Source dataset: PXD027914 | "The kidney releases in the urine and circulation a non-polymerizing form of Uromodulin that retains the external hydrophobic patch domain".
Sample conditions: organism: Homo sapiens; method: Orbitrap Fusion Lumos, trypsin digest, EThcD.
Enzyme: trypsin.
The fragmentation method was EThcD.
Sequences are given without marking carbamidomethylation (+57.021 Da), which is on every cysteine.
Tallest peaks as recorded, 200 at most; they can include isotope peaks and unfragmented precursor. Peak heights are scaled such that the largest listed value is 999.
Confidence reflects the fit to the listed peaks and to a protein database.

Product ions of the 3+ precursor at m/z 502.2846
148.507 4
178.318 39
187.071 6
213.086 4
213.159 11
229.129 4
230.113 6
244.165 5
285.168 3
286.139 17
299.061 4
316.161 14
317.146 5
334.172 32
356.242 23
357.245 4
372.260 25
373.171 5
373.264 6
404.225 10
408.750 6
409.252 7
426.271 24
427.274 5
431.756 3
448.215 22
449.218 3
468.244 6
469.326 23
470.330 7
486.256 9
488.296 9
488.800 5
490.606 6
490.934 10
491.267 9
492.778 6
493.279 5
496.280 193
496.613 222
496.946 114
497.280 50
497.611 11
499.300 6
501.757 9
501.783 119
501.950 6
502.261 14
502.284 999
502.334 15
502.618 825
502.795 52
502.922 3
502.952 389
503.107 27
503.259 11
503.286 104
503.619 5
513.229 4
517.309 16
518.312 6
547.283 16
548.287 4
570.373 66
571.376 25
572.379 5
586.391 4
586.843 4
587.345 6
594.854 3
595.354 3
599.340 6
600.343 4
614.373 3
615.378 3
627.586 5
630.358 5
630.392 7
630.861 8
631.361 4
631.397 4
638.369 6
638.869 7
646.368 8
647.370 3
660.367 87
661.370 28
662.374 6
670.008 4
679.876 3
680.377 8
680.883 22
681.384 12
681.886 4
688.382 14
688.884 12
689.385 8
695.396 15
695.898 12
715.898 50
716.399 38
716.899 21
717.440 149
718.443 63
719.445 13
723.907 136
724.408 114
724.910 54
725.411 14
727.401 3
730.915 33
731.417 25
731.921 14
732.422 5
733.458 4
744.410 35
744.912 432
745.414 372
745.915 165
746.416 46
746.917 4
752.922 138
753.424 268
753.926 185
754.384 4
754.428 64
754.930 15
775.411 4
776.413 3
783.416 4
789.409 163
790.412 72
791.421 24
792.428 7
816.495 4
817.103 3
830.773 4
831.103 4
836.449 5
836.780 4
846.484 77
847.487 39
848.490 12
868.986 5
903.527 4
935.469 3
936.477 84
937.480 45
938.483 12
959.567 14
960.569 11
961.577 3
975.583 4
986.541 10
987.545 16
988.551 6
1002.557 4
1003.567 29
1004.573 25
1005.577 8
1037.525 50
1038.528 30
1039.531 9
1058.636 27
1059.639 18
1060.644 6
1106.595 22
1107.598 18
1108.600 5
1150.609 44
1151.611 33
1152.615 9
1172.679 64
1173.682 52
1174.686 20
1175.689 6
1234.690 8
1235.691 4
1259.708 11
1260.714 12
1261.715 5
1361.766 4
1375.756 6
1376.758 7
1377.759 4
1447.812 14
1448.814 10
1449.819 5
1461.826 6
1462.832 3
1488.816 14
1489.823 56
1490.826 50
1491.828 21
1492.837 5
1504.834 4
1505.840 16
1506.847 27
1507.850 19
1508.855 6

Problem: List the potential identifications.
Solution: QTSNVIEFTLKPK
Certainty: 99%

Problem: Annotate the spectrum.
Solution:
b2-NH3: 213.09
int VI: 213.16
b2: 230.11
y2: 244.17
b3: 317.15
c3: 334.17
z3: 356.24
z3 iso1: 357.25
y3: 372.26
y3 iso1: 373.26
y7^2+: 431.76
c4: 448.22
c4 iso1: 449.22
z4: 469.33
z4+H: 470.33
y8^2+: 488.30
y8^2+ iso1: 488.80
p-H2O^3+: 496.28
p-NH3^3+: 496.61
p-NH3^3+ iso1: 496.95
p-NH3^3+ iso2: 497.28
p-NH3^3+ iso3: 497.61
p^3+: 502.28
p^3+ iso1: 502.62
p^3+ iso2: 502.95
p^3+ iso3: 503.29
b5-NH3: 513.23
c5: 547.28
c5 iso1: 548.29
z5: 570.37
z5+H: 571.38
z5+H iso1: 572.38
y5: 586.39
z10^2+: 586.84
y10^2+: 594.85
y10^2+ iso1: 595.35
z11^2+: 630.36
z11^2+ iso1: 630.86
z11^2+ iso2: 631.36
y11^2+: 638.37
y11^2+ iso1: 638.87
c6: 660.37
c6 iso1: 661.37
c6 iso2: 662.37
y12-NH3^2+: 680.38
z12^2+: 680.88
z12^2+ iso1: 681.38
z12^2+ iso2: 681.89
c12^2+: 688.38
c12^2+ iso1: 688.88
c12^2+ iso2: 689.39
z6: 717.44
z6 iso1: 718.44
z6 iso2: 719.45
y6: 733.46
p^2+: 752.92
c7: 789.41
c7 iso1: 790.41
c7 iso2: 791.42
c7 iso3: 792.43
z7: 846.48
z7+H: 847.49
z7+H iso1: 848.49
c8-H: 935.47
c8: 936.48
c8 iso1: 937.48
c8 iso2: 938.48
z8: 959.57
z8+H: 960.57
z8+H iso1: 961.58
y8: 975.58
c9: 1037.53
c9 iso1: 1038.53
c9 iso2: 1039.53
z9: 1058.64
z9+H: 1059.64
z9+H iso1: 1060.64
c10: 1150.61
c10 iso1: 1151.61
c10 iso2: 1152.62
z10: 1172.68
z10+H: 1173.68
z10+H iso1: 1174.69
z10+H iso2: 1175.69
z11: 1259.71
z11+H: 1260.71
z11+H iso1: 1261.72
z12+H: 1361.77
c12: 1375.76
c12 iso1: 1376.76
c12 iso2: 1377.76
p: 1504.83